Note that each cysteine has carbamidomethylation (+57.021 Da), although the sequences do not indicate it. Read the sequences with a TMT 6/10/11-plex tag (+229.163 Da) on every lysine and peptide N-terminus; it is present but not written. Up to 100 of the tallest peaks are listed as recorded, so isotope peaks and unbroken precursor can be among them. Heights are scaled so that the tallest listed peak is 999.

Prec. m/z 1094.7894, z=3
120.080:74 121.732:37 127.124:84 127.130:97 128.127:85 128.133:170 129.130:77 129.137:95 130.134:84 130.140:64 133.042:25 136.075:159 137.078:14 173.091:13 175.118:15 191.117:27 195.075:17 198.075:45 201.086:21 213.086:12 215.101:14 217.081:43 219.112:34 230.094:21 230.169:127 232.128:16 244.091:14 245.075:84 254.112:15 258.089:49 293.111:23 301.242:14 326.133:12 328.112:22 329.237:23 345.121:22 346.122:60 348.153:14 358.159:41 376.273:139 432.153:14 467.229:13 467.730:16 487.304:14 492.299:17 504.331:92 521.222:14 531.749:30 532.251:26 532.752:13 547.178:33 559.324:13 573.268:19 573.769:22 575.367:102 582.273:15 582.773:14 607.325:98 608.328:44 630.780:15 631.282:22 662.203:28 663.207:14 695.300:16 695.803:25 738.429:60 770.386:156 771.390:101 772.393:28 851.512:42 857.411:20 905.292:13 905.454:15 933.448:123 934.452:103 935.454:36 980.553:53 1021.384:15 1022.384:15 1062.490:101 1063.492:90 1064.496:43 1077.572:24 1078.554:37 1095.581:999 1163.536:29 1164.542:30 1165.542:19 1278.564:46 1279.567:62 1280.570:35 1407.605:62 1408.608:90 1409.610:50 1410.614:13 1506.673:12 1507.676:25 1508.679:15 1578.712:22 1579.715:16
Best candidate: VYDYYETDEVAFAEYSSPCSSDDQNV 99%
Chemical formula: C140[13C]4H201N30[15N]O55S; Precursor mass error: -7.5 ppm; Matched intensity: 54%; Measured neutral mass: 3281.346 Da; Order not shown by the fragments: A11-S17, P18-Q24, N25-V26
Annotated peaks: 120.080 is immonium F | 127.124 is reporter ion | 127.130 is reporter ion | 128.127 is reporter ion | 128.133 is reporter ion | 129.130 is reporter ion | 129.137 is reporter ion | 130.134 is reporter ion | 130.140 is reporter ion | 133.042 is immonium C(cam) | 136.075 is immonium Y | 137.078 is immonium Y M+1 | 215.101 is y2-NH3 | 230.169 is whole tag | 232.128 is y2 | 301.242 is a1 | 328.112 is internal-ETD-H2O | 329.237 is b1 | 345.121 is internal-SPC | 346.122 is internal-ETD | 348.153 is internal-FAE | 432.153 is internal-SSPC | 492.299 is b2 | 547.178 is internal-PCSSD | 607.325 is b3 | 608.328 is b3 M+1 | 662.203 is internal-PCSSDD | 663.207 is internal-PCSSDD M+1 | 770.386 is b4 | 771.390 is b4 M+1 | 772.393 is b4 M+2 | 905.454 is a5 | 933.448 is b5 | 934.452 is b5 M+1 | 935.454 is b5 M+2 | 1021.384 is y9 | 1022.384 is y9 M+1 | 1062.490 is b6 | 1063.492 is b6 M+1 | 1064.496 is b6 M+2 | 1163.536 is b7 | 1164.542 is b7 M+1 | 1165.542 is b7 M+2 | 1278.564 is b8 | 1279.567 is b8 M+1 | 1280.570 is b8 M+2 | 1407.605 is b9 | 1408.608 is b9 M+1 | 1409.610 is b9 M+2 | 1410.614 is b9 M+3 | 1506.673 is b10

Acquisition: Enzyme: trypsin. Ion dissociation was performed by HCD.